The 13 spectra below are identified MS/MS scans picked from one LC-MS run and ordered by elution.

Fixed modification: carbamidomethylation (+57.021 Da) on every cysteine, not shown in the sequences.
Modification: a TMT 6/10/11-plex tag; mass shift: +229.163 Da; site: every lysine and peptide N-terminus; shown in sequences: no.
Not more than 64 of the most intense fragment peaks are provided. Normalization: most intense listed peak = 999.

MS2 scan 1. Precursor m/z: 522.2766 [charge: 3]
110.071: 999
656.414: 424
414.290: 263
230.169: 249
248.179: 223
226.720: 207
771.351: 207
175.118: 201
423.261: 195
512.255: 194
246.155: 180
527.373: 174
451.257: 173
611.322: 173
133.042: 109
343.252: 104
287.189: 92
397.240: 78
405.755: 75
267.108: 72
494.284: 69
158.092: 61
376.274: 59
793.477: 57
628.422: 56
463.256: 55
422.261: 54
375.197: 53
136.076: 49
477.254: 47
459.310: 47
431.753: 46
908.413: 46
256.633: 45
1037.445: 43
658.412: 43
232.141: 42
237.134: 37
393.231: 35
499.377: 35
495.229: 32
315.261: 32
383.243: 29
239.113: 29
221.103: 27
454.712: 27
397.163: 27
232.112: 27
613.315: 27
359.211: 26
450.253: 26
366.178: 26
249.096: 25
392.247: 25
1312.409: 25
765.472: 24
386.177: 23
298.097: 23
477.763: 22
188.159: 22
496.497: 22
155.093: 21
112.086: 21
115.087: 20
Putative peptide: LAIEHCVHEAR isolated at M+1 (0.99)
Peaks accounted for: 110.071: imm. H, 656.414: b4, 414.290: b2, 230.169: whole tag, 771.351: y6, 175.118: y1, 512.255: y4, 246.155: y2, 527.373: b3, 611.322: y5, 133.042: imm. C(cam), 343.252: b1, 397.240: b5^2+, 267.108: int EH, 158.092: y1-NH3, 793.477: b5, 628.422: a4, 375.197: y3, 477.254: b6^2+, 908.413: y7, 256.633: y4^2+, 1037.445: y8, 237.134: int VH, 499.377: a3, 495.229: y4-NH3, 315.261: a1, 239.113: int EH-CO, 454.712: y7^2+, 397.163: int HCV, 366.178: int VHE, 249.096: int EH-H2O, 765.472: a5, 386.177: y6^2+, 298.097: int HC, 477.763: b6^2+ 13C, 112.086: imm. R-NH3

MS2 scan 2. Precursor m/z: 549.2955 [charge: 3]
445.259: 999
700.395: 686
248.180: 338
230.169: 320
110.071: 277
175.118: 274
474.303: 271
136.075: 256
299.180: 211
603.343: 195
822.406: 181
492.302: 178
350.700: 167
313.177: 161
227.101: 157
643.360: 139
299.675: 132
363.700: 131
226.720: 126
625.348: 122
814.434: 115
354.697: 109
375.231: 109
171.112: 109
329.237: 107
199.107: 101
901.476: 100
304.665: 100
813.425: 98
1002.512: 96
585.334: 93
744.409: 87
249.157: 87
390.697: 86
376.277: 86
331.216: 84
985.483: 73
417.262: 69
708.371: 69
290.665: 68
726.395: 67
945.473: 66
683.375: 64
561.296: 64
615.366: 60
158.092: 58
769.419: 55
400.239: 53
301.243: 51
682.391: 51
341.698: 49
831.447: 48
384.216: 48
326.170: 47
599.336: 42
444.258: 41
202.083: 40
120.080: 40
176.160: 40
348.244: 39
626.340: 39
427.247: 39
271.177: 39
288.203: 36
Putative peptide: TNPTTSNPEVSIR isolated at M+1 (0.99)
Peaks accounted for: 445.259: b2, 700.395: y6, 230.169: whole tag, 175.118: y1, 474.303: y4, 603.343: y5, 350.700: y6^2+, 227.101: int PE, 643.360: b4, 625.348: b4-H2O, 814.434: y7, 375.231: y3, 171.112: int PT-CO, 199.107: int PT, 901.476: y8, 813.425: b6-H2O, 1002.512: y9, 585.334: y5-H2O, 744.409: b5, 331.216: b1, 985.483: y9-NH3, 417.262: a2, 726.395: b5-H2O, 945.473: b7, 683.375: y6-NH3, 615.366: a4, 158.092: y1-NH3, 682.391: y6-H2O, 341.698: y6-H2O^2+, 831.447: b6, 326.170: int PEV, 202.083: int SN, 626.340: b4-NH3, 427.247: b2-H2O, 271.177: y2-NH3, 288.203: y2

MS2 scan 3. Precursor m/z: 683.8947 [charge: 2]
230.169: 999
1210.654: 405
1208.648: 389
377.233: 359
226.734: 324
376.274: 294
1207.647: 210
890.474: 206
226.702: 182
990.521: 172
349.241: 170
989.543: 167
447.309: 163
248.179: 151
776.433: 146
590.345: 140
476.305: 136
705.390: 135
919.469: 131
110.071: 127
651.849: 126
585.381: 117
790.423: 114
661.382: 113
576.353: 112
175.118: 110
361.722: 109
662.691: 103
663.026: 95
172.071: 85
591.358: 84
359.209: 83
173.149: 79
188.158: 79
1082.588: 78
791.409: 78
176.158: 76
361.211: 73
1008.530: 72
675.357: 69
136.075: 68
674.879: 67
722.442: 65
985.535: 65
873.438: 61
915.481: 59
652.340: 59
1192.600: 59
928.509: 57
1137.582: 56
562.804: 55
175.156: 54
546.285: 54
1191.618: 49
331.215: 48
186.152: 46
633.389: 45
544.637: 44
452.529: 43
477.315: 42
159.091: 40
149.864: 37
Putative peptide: FVNAEEAK isolated at M+1 (0.99)
Peaks accounted for: 230.169: whole tag, 377.233: b1, 376.274: y1, 890.474: y6, 349.241: a1, 989.543: y7, 447.309: y2, 776.433: y5, 590.345: b3, 476.305: b2, 705.390: y4, 919.469: b6, 790.423: b5, 661.382: b4, 576.353: y3, 591.358: b3 13C, 674.879: precursor-NH3^2+, 873.438: y6-NH3, 633.389: a4, 477.315: b2 13C

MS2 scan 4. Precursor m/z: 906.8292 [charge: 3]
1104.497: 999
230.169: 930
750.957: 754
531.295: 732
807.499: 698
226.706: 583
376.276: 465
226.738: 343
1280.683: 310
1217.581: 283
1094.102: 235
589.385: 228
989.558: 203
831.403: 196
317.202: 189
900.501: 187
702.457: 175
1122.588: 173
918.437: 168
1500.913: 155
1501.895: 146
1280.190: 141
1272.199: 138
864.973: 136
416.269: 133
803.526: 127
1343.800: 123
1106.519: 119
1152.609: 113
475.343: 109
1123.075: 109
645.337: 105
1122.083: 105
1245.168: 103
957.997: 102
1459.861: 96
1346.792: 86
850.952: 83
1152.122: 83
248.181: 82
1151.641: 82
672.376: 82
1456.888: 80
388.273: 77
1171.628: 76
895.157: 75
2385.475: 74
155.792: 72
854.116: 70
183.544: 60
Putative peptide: SVDGGGESADLPGKGETINVK isolated at M+1 (0.99)
Peaks accounted for: 1104.497: b10, 230.169: whole tag, 750.957: y10^2+, 531.295: b3, 807.499: y11^2+, 376.276: y1, 1217.581: b11, 1094.102: y18^2+, 589.385: y3, 831.403: b7, 317.202: b1, 1122.588: b19^2+ 13C, 918.437: b8, 1500.913: y10, 1501.895: y10 13C, 864.973: b14^2+, 416.269: b2, 803.526: y5, 475.343: y2, 1123.075: b19^2+ 13C2, 645.337: b5, 1122.083: b19^2+, 957.997: b16^2+, 388.273: a2, 1171.628: b20^2+

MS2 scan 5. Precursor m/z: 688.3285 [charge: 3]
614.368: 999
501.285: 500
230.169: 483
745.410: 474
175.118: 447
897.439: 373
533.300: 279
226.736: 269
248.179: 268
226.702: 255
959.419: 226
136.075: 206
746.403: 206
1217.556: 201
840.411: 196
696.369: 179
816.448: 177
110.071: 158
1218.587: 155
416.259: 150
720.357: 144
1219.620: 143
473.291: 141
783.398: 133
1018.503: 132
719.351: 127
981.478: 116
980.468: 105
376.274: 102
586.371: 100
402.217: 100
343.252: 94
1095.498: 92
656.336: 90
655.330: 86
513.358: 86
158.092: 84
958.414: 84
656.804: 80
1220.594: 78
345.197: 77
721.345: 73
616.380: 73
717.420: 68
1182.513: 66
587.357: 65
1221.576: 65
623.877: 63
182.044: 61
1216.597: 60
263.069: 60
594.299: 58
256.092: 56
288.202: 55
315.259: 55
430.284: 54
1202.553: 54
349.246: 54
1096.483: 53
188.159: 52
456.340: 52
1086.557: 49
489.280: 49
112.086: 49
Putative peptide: DGVLMASDM(ox)GGSYGSTLR isolated at M+1 (0.99)
Peaks accounted for: 614.368: b4, 501.285: b3, 230.169: whole tag, 745.410: b5, 175.118: y1, 897.439: y9, 533.300: y5, 136.075: imm. Y, 746.403: b5 13C, 840.411: y8, 696.369: y6, 816.448: b6, 473.291: a3, 783.398: y7, 1018.503: b8, 981.478: y10-CH4SO 13C, 980.468: y10-CH4SO, 586.371: a4, 402.217: b2, 1095.498: y11-CH4SO, 158.092: y1-NH3, 345.197: b1, 717.420: a5, 263.069: int DM(ox), 288.202: y2, 112.086: imm. R-NH3

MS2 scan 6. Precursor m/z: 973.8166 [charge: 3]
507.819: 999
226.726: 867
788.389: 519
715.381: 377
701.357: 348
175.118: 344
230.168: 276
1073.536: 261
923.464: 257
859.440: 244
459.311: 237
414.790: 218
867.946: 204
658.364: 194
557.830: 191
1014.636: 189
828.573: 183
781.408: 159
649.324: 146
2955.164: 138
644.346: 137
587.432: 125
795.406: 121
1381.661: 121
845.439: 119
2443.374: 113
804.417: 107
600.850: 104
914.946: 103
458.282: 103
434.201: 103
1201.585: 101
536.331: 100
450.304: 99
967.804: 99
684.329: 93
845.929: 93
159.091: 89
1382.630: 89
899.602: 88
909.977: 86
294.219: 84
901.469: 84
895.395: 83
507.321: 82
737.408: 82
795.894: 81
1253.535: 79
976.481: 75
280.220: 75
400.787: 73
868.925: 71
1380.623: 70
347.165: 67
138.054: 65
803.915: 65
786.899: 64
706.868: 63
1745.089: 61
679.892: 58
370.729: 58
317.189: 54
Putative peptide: KIQAN(deam)GENDCQQVWSGPLSGDR isolated at M+1 (0.90)
Peaks accounted for: 507.819: b5^2+, 788.389: y8, 715.381: b9^2+, 701.357: y7, 175.118: y1, 230.168: whole tag, 1073.536: y10, 923.464: b12^2+, 859.440: b11^2+, 414.790: b3^2+, 1014.636: b5, 828.573: b3, 644.346: y6, 587.432: b1, 795.406: b10^2+, 600.850: b7^2+, 914.946: b12-NH3^2+, 434.201: y4, 1201.585: y11, 536.331: b6^2+, 450.304: b4^2+, 967.804: precursor-NH3^3+, 684.329: y7-NH3, 159.091: imm. W, 899.602: b4, 294.219: b1^2+, 347.165: y3, 786.899: b10-NH3^2+, 706.868: b9-NH3^2+

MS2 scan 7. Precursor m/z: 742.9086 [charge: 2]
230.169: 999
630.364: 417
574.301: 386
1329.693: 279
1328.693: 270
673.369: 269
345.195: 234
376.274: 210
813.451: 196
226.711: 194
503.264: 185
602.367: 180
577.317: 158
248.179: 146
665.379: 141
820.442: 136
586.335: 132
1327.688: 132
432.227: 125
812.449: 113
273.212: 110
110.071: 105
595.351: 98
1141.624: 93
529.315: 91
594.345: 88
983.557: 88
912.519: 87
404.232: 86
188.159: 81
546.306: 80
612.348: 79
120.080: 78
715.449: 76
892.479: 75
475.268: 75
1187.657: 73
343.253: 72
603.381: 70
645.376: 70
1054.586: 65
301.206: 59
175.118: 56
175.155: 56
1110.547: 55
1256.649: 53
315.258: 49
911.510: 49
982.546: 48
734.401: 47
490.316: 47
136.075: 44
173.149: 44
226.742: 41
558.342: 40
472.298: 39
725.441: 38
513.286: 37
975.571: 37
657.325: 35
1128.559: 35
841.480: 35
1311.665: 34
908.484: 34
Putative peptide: DSAAVFAW(diox)K (0.90)
Peaks accounted for: 230.169: whole tag, 574.301: b4, 673.369: b5, 345.195: b1, 376.274: y1, 503.264: b3, 577.317: y2-NH3, 665.379: y3, 820.442: b6, 432.227: b2, 812.449: y4, 594.345: y2, 404.232: a2, 546.306: a4, 120.080: imm. F, 475.268: a3, 645.376: a5, 911.510: y5, 982.546: y6, 734.401: precursor-NH3^2+

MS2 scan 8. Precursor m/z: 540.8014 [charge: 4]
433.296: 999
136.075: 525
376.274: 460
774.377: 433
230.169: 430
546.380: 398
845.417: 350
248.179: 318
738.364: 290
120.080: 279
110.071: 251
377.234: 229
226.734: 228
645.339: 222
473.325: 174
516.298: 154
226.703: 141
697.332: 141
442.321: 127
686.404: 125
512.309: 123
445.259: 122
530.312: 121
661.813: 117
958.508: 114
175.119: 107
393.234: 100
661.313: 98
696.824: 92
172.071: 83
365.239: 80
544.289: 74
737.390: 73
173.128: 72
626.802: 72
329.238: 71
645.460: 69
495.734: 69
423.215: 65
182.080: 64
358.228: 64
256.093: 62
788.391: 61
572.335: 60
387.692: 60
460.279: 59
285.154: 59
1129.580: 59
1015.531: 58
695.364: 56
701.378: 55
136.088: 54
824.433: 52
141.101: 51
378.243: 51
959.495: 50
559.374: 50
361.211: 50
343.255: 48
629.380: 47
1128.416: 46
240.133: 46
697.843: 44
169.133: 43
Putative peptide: QSAEEAIGNLN(deam)GTVIGK (0.85); QSAEEAIGN(deam)LNGTVIGK (0.05)
Peaks accounted for for the first candidate: 433.296: y2, 376.274: y1, 774.377: b5, 230.169: whole tag, 546.380: y3, 845.417: b6, 645.339: b4, 516.298: b3, 445.259: b2, 958.508: b7, 365.239: y5-NH3^2+, 358.228: b1, 285.154: int IGN, 1015.531: b8

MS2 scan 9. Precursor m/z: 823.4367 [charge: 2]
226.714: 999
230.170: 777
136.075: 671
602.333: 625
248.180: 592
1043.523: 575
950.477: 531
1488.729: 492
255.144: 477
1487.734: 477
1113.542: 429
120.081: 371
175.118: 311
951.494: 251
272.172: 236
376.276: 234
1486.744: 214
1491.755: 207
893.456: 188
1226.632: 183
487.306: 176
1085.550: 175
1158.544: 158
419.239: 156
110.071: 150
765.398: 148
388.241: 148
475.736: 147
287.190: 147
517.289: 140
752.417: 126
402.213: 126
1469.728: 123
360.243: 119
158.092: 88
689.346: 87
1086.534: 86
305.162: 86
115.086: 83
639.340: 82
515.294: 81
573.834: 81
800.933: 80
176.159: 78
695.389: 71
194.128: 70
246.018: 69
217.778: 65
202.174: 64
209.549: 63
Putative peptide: GTVDYQGYIFPR isolated at M+1 (0.90)
Peaks accounted for: 230.170: whole tag, 136.075: imm. Y, 602.333: b4, 1043.523: y8, 950.477: b7, 255.144: y2-NH3, 1113.542: b8, 120.081: imm. F, 175.118: y1, 951.494: b7 13C, 272.172: y2, 893.456: b6, 1226.632: b9, 487.306: b3, 1085.550: a8, 1158.544: y9, 419.239: y3, 765.398: b5, 388.241: b2, 287.190: b1, 752.417: y6, 402.213: y3-NH3, 360.243: a2, 158.092: y1-NH3, 515.294: y4-NH3, 695.389: y5

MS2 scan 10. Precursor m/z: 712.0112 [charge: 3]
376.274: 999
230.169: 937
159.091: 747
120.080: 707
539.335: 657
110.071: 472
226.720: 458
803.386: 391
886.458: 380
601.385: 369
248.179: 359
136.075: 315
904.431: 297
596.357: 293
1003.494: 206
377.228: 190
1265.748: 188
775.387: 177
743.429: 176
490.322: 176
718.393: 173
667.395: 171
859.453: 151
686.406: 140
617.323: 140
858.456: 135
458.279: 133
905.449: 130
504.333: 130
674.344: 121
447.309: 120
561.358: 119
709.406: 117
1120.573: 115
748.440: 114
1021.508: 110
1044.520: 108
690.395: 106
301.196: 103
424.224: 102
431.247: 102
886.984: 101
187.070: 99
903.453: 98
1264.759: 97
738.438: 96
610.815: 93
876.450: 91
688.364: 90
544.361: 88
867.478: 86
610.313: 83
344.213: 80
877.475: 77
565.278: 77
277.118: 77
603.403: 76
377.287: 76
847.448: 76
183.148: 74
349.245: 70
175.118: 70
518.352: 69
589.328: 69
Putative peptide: NSWGETWGEN(deam)GFYK (0.99)
Peaks accounted for: 376.274: y1, 230.169: whole tag, 159.091: imm. W, 120.080: imm. F, 539.335: y2, 803.386: b5, 136.075: imm. Y, 904.431: b6, 775.387: a5, 743.429: y4, 686.406: y3, 617.323: b3, 858.456: y5, 905.449: b6 13C, 674.344: b4, 1044.520: y7, 431.247: b2, 187.070: int GE, 876.450: a6, 344.213: b1, 589.328: a3

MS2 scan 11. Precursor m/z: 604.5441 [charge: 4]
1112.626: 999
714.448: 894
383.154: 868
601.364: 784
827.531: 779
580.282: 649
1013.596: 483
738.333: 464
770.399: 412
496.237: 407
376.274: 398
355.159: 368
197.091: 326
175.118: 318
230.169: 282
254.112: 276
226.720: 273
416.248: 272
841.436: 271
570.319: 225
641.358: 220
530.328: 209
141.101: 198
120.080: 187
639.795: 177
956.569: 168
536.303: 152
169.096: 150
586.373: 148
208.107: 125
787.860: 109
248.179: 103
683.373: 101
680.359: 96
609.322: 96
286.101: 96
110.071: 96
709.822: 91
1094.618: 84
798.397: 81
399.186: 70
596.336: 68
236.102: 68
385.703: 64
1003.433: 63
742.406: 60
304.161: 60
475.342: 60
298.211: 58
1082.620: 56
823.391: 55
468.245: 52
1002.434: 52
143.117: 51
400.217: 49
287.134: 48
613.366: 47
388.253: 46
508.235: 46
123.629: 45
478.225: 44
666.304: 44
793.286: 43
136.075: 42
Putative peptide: WPGAEAVGSGDPLEDFCK + a sodium ion in place of a proton (+21.982 Da) (site open) (0.90)
Peaks accounted for: 738.333: y11^2+, 770.399: b5, 376.274: y1, 355.159: int PGAE, 230.169: whole tag, 416.248: b1, 841.436: b6, 570.319: b3, 641.358: b4, 120.080: imm. F, 536.303: y2, 787.860: y12^2+, 683.373: y3, 709.822: y10^2+, 798.397: y4, 742.406: a5, 823.391: y13^2+, 613.366: a4, 388.253: a1, 666.304: y9^2+

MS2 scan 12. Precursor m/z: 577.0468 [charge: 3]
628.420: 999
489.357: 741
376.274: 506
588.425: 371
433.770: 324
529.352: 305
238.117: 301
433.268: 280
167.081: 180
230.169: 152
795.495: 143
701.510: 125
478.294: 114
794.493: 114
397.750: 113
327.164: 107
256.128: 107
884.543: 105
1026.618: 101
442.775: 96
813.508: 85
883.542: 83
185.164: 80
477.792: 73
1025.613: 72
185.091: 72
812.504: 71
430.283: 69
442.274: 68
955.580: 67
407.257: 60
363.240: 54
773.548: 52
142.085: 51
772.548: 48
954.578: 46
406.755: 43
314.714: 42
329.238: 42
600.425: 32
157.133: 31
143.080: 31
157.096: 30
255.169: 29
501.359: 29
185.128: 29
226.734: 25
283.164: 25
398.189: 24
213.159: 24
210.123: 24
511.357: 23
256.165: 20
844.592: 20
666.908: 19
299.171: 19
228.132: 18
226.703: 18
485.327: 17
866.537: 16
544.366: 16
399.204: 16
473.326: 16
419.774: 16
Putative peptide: VTVVPSAAALVIK isolated at M+3 (0.99)
Peaks accounted for: 628.420: b4, 489.357: y2, 376.274: y1, 588.425: y3, 529.352: b3, 238.117: int PSA-H2O, 167.081: int PS-H2O, 230.169: whole tag, 795.495: b6-H2O 13C, 701.510: y4, 794.493: b6-H2O, 327.164: int PSAA, 256.128: int PSA, 884.543: b7 13C, 1026.618: b9 13C, 813.508: b6 13C, 883.542: b7, 185.164: int LV-CO, 1025.613: b9, 185.091: int PS, 812.504: b6, 430.283: b2, 955.580: b8 13C, 773.548: y5 13C, 772.548: y5, 954.578: b8, 329.238: b1, 600.425: a4, 157.133: int AL-CO, 143.080: int AA, 157.096: int PS-CO, 501.359: a3, 185.128: int AL, 213.159: int LV, 256.165: int AAL

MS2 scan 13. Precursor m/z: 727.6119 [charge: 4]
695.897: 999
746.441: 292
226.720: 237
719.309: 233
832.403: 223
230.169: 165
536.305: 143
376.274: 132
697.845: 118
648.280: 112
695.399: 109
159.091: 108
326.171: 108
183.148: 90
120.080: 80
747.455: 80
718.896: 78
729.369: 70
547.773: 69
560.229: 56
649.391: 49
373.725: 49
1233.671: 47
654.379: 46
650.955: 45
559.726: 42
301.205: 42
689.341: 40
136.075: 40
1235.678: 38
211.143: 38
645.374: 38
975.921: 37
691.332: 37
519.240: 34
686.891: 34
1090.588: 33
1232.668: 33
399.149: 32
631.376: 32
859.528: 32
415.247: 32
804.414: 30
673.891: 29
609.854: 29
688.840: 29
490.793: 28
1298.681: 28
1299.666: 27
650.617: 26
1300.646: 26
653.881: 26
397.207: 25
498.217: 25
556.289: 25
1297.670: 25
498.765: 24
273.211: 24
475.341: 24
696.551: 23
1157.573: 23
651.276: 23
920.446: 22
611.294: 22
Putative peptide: CEEAIPLDAWVPADDVLPLCK with a calcium ion in place of two protons (+37.947 Da); the site is not settled (0.90)
Peaks accounted for: 746.441: y4, 719.309: b4, 832.403: b5, 230.169: whole tag, 536.305: y2, 376.274: y1, 697.845: y10^2+, 648.280: b3, 159.091: imm. W, 326.171: int PLD, 747.455: y4 13C, 547.773: y7-NH3^2+, 649.391: y3, 373.725: y4^2+, 689.341: y10-NH3^2+, 691.332: a4, 519.240: b2, 631.376: y3-H2O, 859.528: y5, 804.414: a5, 688.840: y10-H2O^2+, 397.207: int PLDA, 556.289: y7^2+, 1157.573: b8

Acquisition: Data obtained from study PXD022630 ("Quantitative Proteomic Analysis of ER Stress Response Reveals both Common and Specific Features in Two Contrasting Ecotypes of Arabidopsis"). In terms of species, the sample is from Arabidopsis thaliana. Sample conditions: material: whole seedlings. Proteins were digested with trypsin. The measurements used Q Exactive as the mass spectrometer and HCD for fragmentation.